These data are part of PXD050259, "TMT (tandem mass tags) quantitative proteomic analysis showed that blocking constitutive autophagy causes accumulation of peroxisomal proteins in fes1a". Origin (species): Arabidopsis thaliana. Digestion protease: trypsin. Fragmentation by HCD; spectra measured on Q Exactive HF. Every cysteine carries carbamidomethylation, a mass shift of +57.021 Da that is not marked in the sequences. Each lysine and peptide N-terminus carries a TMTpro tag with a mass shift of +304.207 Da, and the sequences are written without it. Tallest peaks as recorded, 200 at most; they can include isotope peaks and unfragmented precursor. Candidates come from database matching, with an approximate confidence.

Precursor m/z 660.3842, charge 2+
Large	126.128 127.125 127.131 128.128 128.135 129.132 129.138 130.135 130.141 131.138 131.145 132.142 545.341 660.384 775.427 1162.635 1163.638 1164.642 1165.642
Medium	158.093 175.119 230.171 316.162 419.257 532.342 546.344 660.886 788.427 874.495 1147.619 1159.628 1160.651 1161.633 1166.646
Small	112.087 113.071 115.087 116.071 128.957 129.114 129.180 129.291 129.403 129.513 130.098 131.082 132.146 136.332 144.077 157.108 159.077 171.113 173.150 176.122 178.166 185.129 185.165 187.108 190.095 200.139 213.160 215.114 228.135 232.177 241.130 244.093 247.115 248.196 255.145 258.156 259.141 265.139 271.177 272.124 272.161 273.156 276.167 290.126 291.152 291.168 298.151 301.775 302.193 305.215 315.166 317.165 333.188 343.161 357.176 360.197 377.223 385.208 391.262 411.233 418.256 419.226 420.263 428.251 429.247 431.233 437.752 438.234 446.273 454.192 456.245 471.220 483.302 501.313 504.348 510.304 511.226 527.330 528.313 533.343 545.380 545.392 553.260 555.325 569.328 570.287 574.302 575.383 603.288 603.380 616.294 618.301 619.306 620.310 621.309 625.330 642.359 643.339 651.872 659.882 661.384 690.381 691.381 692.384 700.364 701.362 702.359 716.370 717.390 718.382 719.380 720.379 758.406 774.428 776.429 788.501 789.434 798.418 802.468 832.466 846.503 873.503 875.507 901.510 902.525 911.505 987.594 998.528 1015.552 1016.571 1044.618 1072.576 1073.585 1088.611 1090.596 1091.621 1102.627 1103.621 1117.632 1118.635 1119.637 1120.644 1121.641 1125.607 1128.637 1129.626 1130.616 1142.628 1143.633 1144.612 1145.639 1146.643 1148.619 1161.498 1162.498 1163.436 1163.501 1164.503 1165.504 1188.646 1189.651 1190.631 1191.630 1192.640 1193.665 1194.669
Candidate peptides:
1) NLAGDVIGTR | firm
Modified residues: only the fixed ones
Chemical formula: C50[13C]7H99N15[15N]2O18
Precursor mass error: +0.7 ppm
Explained intensity: 70%
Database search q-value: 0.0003
Neutral mass: 1318.754 Da
Order not shown by the fragments: G4-D5
Interpreted peaks: 175.119 is y(1) +R, 276.167 is y(2) +T, 333.188 is y(3) +G, 446.273 is y(4) +I, 545.341 is y(5) +V, 717.390 is y(7) +GD, 788.427 is y(8) +A, 901.510 is y(9) +L, 419.257 is b(1) +N, 532.342 is b(2) +L, 603.380 is b(3) +A, 775.427 is b(5) +GD, 874.495 is b(6) +V, 157.108 is y(1)-H2O, 158.093 is y(1)-NH3, 258.156 is y(2)-H2O, 259.141 is y(2)-NH3, 316.162 is y(3)-NH3, 429.247 is y(4)-NH3, 527.330 is y(5)-H2O, 528.313 is y(5)-NH3, 642.359 is y(6)-H2O, 643.339 is y(6)-NH3, 700.364 is y(7)-NH3, 758.406 is b(5)-NH3, 391.262 is a(1), 504.348 is a(2), 575.383 is a(3), 846.503 is a(6), 651.872 is precursor-NH3^2, 660.384 is precursor^2, 131.082 is internal GT-CO, 159.077 is internal GT, 171.113 is internal IG, 185.129 is internal LA, 185.165 is internal VI-CO, 213.160 is internal VI, 244.093 is internal AGD, 272.124 is internal GDV, 272.161 is internal IGT, 343.161 is internal AGDV, 357.176 is internal LAGD, 385.208 is internal GDVI, 112.087 is imm(R-NH3), 129.114 is imm(R), 305.215 is whole tag, 126.128 is reporter, 127.125 is reporter, 127.131 is reporter, 128.128 is reporter, 128.135 is reporter, 129.132 is reporter, 129.138 is reporter, 130.135 is reporter, 130.141 is reporter, 131.138 is reporter, 131.145 is reporter, 132.142 is reporter, 132.146 is reporter, 176.122 is y(1) M+1, 317.165 is y(3)-NH3 M+1, 420.263 is b(1) M+1, 533.343 is b(2) M+1, 546.344 is y(5) M+1, 660.886 is precursor^2 M+1, 661.384 is precursor^2 M+2, 701.362 is y(7)-NH3 M+1, 776.429 is b(5) M+1, 789.434 is y(8) M+1